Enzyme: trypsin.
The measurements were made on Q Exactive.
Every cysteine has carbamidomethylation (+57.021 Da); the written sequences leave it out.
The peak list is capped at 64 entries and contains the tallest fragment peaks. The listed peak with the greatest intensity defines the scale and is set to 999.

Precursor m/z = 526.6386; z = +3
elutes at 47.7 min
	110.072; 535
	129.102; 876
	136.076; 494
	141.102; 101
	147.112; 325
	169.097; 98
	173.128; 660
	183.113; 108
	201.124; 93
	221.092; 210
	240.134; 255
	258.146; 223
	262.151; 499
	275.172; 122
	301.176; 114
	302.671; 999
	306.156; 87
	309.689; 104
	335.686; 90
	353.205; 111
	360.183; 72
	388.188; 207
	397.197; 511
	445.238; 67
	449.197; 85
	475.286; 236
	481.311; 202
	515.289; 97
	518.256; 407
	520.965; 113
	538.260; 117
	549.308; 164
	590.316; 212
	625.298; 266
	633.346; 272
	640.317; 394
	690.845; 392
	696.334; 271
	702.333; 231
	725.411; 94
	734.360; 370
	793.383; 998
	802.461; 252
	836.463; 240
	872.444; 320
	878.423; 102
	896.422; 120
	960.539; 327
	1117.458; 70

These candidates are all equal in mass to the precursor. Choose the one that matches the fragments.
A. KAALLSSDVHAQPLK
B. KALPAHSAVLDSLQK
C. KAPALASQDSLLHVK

Answer: B, KALPAHSAVLDSLQK. Tally of matched b and y ions: 2 for A, 12 for B and 4 for C.

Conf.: near certain, 99%
Peaks accounted for:
H immonium	110.07
y1-H2O	129.10
y1	147.11
b2-NH3	183.11
y2-NH3	258.15
y2	275.17
b6-NH3^2	301.18
internal PAH	306.16
b6^2	309.69
b7^2	353.21
y4	475.29
b5	481.31
parent-NH3^3	520.97
y10^2	549.31
y5	590.32
y12^2	633.35
y14^2	725.41
y7	802.46
y9	960.54